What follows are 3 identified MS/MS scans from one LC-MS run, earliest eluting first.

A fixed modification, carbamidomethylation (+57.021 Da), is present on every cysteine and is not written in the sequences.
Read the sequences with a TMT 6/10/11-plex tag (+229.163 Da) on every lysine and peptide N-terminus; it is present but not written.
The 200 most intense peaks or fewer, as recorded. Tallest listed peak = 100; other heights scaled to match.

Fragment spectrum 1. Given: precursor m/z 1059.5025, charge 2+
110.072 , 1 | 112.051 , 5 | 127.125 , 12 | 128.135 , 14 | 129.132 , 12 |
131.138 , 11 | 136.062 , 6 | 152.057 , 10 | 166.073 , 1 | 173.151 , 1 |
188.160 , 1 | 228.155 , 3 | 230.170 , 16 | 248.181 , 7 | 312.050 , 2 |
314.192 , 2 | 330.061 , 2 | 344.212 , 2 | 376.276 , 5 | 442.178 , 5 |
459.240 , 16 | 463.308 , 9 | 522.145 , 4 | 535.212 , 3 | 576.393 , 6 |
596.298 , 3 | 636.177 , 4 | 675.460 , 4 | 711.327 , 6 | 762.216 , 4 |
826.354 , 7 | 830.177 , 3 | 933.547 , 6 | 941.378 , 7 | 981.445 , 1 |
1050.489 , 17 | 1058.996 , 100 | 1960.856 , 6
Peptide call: NDHDDDEDEEVISK
Certainty: 99%
Calculated mass: 2116.9802 Da
What each peak is: {"1050.489": "p-H2O^2+", "230.170": "tag ion", "459.240": "b(2)", "128.135": "tag reporter", "127.125": "tag reporter", "129.132": "tag reporter", "131.138": "tag reporter", "463.308": "y(2)", "826.354": "b(5)", "941.378": "b(6)", "711.327": "b(4)", "933.547": "y(6)", "576.393": "y(3)", "376.276": "y(1)", "675.460": "y(4)", "596.298": "b(3)", "344.212": "b(1)", "110.072": "imm H"}

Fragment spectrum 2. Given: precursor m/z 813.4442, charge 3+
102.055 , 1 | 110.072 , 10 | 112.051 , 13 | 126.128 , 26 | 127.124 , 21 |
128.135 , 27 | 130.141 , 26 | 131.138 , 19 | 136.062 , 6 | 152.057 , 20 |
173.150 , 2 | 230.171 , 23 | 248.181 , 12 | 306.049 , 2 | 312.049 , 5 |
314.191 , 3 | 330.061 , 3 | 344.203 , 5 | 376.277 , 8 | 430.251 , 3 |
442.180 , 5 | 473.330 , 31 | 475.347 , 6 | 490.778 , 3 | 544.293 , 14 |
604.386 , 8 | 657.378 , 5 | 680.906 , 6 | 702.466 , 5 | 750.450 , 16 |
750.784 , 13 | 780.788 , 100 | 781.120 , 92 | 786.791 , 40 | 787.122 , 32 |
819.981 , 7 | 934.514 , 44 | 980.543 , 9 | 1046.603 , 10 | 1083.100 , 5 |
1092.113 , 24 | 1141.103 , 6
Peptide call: KDYDTLSKCS(+79.97)PK
Certainty: 90%
Calculated mass: 2437.3099 Da
What each peak is: {"780.788": "p-H3PO4^3+", "781.120": "p-H3PO4^3+ isotope", "934.514": "b(10)-H3PO4^2+", "473.330": "y(2)", "128.135": "tag reporter", "130.141": "tag reporter", "126.128": "tag reporter", "230.171": "tag ion", "127.124": "tag reporter", "131.138": "tag reporter", "980.543": "b(4)", "376.277": "y(1)", "819.981": "b(8)^2+", "680.906": "y(8)-H3PO4^2+", "702.466": "b(2)", "490.778": "b(4)^2+"}

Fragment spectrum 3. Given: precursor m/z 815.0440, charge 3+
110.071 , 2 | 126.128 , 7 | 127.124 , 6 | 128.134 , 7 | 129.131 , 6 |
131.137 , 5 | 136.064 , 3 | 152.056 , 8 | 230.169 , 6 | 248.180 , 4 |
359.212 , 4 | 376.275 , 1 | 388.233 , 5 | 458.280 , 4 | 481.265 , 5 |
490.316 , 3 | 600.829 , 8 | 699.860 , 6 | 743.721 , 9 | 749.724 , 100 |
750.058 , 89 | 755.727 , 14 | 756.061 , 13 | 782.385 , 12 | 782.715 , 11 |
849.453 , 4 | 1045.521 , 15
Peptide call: EVLYDS(+79.97)EGLS(+79.97)GEERGGK
Certainty: 95%
Calculated mass: 2442.1123 Da
What each peak is: {"782.385": "p-H3PO4^3+", "782.715": "p-H3PO4^3+ isotope", "600.829": "y(10)-H3PO4^2+", "128.134": "tag reporter", "126.128": "tag reporter", "230.169": "tag ion", "127.124": "tag reporter", "129.131": "tag reporter", "131.137": "tag reporter", "481.265": "y(7)^2+", "388.233": "y(5)^2+", "849.453": "b(5)", "359.212": "b(1)", "458.280": "b(2)", "490.316": "y(3)", "376.275": "y(1)"}

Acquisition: Species sampled: Homo sapiens. Sample details: strain: NCI-H1155; material: cells; health: lung cancer cell line; dose: 1 µM; time: 3 h; extract: IMAC phosphopeptide enrichment; tmt channels: DMSO vehicle, foretinib, cabozantinib (duplicates each). Digestion: trypsin. The mass spectrometer was Q Exactive.